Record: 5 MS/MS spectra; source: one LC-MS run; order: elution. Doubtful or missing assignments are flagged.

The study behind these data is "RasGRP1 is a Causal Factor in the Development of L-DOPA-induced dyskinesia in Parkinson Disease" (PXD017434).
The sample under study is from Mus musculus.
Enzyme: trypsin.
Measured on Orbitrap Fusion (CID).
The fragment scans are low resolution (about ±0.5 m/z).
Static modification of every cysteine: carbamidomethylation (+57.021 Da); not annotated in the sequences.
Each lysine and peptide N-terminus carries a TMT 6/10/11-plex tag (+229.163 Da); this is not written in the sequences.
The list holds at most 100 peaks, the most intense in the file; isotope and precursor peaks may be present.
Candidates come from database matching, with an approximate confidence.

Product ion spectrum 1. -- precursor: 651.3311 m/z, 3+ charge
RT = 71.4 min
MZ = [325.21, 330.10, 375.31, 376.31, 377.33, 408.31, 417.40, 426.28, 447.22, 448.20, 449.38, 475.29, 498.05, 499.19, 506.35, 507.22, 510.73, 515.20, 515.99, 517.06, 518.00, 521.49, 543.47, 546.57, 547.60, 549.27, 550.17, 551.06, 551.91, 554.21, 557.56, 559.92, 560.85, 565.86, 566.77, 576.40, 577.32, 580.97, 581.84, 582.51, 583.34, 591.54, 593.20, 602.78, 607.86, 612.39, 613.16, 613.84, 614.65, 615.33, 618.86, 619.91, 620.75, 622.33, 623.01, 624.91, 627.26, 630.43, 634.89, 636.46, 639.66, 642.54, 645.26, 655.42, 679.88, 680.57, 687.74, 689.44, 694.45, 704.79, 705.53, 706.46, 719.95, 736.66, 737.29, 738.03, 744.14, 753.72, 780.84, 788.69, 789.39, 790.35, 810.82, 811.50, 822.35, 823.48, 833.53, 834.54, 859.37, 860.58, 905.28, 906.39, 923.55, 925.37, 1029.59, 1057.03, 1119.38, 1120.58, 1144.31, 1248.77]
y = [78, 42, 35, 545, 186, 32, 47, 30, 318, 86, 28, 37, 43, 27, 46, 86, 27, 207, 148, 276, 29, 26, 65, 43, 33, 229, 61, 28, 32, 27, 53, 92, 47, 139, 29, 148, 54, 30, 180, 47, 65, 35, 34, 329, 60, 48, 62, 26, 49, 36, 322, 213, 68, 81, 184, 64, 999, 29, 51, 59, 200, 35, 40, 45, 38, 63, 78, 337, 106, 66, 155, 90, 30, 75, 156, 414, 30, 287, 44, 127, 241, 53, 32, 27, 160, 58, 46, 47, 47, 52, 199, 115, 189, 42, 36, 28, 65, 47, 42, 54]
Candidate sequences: {"S[Phospho]PEAQTPVQEEAK": 0.95}
Error: +0.5 ppm
Share of listed intensity explained: 31%
Order not fixed by the main ion series: S1-A4, P7-V8
Fragment assignments: y1 376.31, y1 M+1 377.33, y2 447.22, y2 M+1 448.20, y7(2+) 515.20, y8(2+) 565.86, y3 576.40, y3 M+1 577.32, parent-98(3+) 618.86, b4 694.45, y4 705.53, y4 M+1 706.46, b11(2+) 753.72, b12(2+) 788.69, b5 822.35, b5 M+1 823.48, y5 833.53, b6 923.55, y7 1029.59

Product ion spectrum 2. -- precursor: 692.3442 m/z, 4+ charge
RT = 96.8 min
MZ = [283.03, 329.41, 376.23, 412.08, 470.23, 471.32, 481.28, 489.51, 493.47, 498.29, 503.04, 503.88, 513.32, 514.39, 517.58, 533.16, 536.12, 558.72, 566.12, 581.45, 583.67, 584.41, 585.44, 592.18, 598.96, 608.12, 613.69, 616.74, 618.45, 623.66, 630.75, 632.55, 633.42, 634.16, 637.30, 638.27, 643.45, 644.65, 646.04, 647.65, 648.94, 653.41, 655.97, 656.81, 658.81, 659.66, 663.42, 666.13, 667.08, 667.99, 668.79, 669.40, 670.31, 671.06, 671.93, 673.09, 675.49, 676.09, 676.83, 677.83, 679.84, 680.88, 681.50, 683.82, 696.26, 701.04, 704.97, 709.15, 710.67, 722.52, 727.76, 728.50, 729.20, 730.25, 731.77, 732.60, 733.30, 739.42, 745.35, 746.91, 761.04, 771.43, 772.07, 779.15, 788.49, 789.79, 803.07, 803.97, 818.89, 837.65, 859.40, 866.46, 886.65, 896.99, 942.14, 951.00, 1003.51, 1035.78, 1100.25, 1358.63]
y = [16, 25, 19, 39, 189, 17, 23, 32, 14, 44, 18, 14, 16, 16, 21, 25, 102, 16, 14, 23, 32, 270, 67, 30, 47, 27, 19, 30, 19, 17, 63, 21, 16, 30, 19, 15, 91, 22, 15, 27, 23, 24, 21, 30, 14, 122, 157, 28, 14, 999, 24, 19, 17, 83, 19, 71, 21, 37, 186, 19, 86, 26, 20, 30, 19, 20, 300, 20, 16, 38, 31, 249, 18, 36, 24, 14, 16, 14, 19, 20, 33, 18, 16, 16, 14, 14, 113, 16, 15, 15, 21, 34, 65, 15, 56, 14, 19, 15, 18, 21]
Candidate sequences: {"VPSAPGQES[Phospho]PVPDTKST[Phospho]PPTR": 0.75, "VPSAPGQES[Phospho]PVPDTKS[Phospho]TPPTR": 0.15, "VPSAPGQES[Phospho]PVPDT[Phospho]KSTPPTR": 0.05}
The site of the modification is ambiguous.
Fragment assignments under the best match: b1 329.41, y4 470.23, y4 M+1 471.32, b10-98(2+) 581.45, b4 584.41, b4 M+1 585.44, y8(2+) 598.96, y10-98(2+) 655.97, b5-18 663.42, parent-98(4+) 667.99, b11-18(2+) or y15-18(3+) 671.06, b11(2+) or b12-98(2+) 679.84, b5 681.50, y10(2+) 704.97, b12(2+) or y17(3+) 728.50, y12(2+) 803.07, b7 866.46, y13(2+) 886.65, b11 1358.63

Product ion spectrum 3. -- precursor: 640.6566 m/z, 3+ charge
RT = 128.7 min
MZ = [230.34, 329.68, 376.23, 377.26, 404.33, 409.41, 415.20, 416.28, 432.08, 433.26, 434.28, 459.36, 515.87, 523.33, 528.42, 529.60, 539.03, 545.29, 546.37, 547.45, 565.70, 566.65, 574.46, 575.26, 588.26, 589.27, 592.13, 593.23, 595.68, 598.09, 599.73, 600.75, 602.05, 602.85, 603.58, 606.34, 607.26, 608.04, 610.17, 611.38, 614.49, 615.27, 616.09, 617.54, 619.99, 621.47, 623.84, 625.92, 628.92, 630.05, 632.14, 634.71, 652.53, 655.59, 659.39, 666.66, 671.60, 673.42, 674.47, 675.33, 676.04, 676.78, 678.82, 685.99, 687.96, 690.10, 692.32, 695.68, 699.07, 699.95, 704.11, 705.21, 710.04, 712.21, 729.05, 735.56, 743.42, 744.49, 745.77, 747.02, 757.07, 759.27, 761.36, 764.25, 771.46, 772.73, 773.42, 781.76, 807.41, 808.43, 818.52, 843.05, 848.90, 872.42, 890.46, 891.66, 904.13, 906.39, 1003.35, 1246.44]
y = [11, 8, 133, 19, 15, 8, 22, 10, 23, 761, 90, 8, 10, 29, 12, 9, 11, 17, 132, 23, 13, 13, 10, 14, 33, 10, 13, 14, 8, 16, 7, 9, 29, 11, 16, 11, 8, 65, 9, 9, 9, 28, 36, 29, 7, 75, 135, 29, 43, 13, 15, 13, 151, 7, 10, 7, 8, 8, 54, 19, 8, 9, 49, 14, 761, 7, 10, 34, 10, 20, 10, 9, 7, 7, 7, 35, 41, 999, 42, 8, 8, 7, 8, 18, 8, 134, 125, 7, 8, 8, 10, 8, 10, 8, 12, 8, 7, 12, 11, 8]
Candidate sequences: {"SSS[Phospho]STMLDGAGALGK": 0.40, "SSSS[Phospho]TMLDGAGALGK": 0.30, "SSSST[Phospho]MLDGAGALGK": 0.15, "SS[Phospho]SSTMLDGAGALGK": 0.10}
The site of the modification is ambiguous.
Fragment assignments under the best match: y1 or a2 376.23, y2-18 415.20, y2 433.26, y2 M+1 434.28, y3 546.37, y3 M+1 547.45, b9(2+) 588.26, y4 617.54, b10(2+) 623.84, b11(2+) 652.53, y5 674.47, y5 M+1 675.33, b12-18(2+) 678.82, b12(2+) 687.96, b13-18(2+) 735.56, b13(2+) 744.49, b14(2+) 772.73

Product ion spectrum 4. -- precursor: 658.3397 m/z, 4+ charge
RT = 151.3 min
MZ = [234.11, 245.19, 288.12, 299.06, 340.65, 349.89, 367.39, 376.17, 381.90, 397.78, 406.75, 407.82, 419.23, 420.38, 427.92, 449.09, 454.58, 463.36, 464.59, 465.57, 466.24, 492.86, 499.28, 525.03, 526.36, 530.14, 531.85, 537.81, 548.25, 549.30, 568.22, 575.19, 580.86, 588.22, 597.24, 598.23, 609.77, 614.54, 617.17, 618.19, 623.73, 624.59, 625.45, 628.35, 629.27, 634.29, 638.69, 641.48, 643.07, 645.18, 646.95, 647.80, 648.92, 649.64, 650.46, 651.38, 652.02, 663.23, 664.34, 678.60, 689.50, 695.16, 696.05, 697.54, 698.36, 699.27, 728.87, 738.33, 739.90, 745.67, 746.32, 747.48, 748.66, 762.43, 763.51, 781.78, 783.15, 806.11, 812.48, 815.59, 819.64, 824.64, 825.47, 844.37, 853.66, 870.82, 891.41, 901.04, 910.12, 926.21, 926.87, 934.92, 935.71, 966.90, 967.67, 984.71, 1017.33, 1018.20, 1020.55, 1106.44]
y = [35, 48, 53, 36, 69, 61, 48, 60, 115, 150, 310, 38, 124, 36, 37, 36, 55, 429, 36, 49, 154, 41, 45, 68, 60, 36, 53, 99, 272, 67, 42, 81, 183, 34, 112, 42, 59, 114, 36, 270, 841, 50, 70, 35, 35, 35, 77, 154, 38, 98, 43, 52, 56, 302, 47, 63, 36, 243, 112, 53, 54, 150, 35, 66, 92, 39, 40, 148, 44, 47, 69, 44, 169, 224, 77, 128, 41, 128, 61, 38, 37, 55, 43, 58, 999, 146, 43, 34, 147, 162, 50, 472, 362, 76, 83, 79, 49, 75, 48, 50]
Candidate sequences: {"EPIEILPNVCYTACAT[Phospho]LK": 0.20, "EPIEILPNVCY[Phospho]TACATLK": 0.15, "EPIEILPNVCYT[Phospho]ACATLK": 0.10}
The site of the modification is ambiguous.
Fragment assignments under the best match: b9(2+) 618.19, b4 698.36, b4 M+1 699.27, y10(2+) 748.66, y12(2+) 853.66

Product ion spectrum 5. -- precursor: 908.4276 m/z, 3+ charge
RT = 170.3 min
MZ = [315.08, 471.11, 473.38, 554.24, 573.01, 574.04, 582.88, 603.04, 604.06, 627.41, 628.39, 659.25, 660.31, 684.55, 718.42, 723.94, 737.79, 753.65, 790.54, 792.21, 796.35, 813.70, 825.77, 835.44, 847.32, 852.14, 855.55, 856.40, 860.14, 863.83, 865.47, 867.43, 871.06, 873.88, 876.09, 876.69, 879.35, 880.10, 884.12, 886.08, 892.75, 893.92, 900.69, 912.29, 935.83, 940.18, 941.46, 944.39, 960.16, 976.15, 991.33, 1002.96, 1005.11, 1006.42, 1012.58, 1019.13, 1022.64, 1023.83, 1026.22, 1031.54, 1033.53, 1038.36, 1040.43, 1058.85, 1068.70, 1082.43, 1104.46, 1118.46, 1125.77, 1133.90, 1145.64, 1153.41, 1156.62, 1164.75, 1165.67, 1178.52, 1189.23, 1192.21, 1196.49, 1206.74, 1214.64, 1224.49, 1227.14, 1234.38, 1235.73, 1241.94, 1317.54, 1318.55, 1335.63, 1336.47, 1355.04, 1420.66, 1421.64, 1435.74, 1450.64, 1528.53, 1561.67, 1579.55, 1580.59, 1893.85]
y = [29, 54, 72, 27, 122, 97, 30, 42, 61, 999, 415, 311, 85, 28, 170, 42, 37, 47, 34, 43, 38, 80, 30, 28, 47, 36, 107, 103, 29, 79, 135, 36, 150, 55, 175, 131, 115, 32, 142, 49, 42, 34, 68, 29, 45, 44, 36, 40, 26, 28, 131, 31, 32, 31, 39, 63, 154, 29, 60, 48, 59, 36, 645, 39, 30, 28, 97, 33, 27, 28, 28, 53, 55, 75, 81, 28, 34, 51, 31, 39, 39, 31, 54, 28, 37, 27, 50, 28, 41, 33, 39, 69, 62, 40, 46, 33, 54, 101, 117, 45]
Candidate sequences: {"DQGEPVS[Phospho]PSEDEPFSWPGPK": 0.98}
Error: +1.5 ppm
Share of listed intensity explained: 47%
Order not fixed by the main ion series: D1-E4, P5-V6, P8-S9, P13-F14, P17-K20
Fragment assignments: y8(2+) 573.01, y4 627.41, y4 M+1 628.39, b4 659.25, b4 M+1 660.31, y5 813.70, b6 855.55, parent-98(3+) 876.09, y14-98(2+) 886.08, y6 900.69, b7 1022.64, b7 M+1 1023.83, b16-18(2+) 1040.43, b19-18(2+) 1165.67, b9 1206.74, b10 1335.63, b10 M+1 1336.47, b11 1450.64, b12 1579.55, b12 M+1 1580.59